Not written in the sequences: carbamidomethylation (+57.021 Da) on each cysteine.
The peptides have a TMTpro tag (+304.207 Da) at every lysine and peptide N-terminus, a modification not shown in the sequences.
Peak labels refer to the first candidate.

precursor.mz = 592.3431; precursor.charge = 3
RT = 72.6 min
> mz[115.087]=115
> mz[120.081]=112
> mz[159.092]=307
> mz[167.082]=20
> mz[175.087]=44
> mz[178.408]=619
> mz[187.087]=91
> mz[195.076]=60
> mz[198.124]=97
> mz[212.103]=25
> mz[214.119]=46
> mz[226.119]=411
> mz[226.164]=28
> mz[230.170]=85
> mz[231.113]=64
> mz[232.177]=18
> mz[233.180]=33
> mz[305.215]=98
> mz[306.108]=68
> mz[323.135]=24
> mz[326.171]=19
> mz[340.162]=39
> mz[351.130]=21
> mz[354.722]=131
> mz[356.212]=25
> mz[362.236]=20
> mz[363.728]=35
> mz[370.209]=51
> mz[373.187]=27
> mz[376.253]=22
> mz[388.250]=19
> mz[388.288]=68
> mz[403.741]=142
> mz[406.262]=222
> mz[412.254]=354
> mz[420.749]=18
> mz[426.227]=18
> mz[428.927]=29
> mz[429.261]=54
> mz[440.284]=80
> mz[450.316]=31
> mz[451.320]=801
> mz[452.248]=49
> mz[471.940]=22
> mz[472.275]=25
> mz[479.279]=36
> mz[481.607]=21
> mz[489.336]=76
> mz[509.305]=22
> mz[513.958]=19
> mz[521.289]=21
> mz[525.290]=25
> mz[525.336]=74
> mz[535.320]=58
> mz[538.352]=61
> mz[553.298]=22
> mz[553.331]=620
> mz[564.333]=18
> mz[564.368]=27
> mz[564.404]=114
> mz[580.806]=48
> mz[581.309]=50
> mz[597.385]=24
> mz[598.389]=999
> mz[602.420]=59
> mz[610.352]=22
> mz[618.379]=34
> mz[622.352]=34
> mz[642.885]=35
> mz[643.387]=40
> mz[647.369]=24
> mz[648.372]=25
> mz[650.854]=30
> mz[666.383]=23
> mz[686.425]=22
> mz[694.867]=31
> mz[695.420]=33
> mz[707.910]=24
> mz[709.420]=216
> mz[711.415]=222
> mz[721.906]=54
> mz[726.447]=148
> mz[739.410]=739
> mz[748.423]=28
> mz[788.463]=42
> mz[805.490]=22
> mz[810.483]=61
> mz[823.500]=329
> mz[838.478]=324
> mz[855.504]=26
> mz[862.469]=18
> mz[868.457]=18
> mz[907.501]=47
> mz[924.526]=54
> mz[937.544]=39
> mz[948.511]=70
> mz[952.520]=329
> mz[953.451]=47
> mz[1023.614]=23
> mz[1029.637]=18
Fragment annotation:
y1 +K	451.320
y1++	226.164
y2 +F	598.389
y3 +Q	726.447
y3++	363.728
y4 +P	823.500
y4++	412.254
y5 +N	937.544
b1 +T	406.262
b2 +F	553.331
b3 +W	739.410
b4 +V	838.478
b5 +N	952.520
y3-NH3	709.420
y4-H2O	805.490
y4-NH3++	403.741
b2-H2O	535.320
a2	525.336
a3	711.415
a4	810.483
a5	924.526
internal PQ-CO	198.124
internal NP	212.103
internal VN	214.119
internal PQ	226.119
internal NPQ	340.162
internal PQF	373.187
imm(F)	120.081
imm(W)	159.092
whole tag	305.215
Call: TFWVNPQFK
Reliability: very strong, 99%
Could also be: none in contention
Molecular formula: C74[13C]14H129N15[15N]4O19; Precursor error: +0.6 ppm; Explained intensity: 68%; From protein: Calpain-1 catalytic subunit (CAPN1, P07384); Protein positions: 390-398; Measured neutral mass: 1774.007 Da; Order not fixed by the main ion series: none

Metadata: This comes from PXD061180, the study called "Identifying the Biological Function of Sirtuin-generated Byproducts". Sample: Homo sapiens. The sample: strain: HCT116; material: cell lysate; extract: soluble fraction after 48-58 °C heat gradient; multiplexed treatments: water control, O-acetyl-ADP-ribose, ADP-ribose, nicotinamide, NAD, AMP (1 mM each). Proteolysis was carried out with trypsin. Fragmentation: HCD; instrument: Orbitrap Fusion Lumos.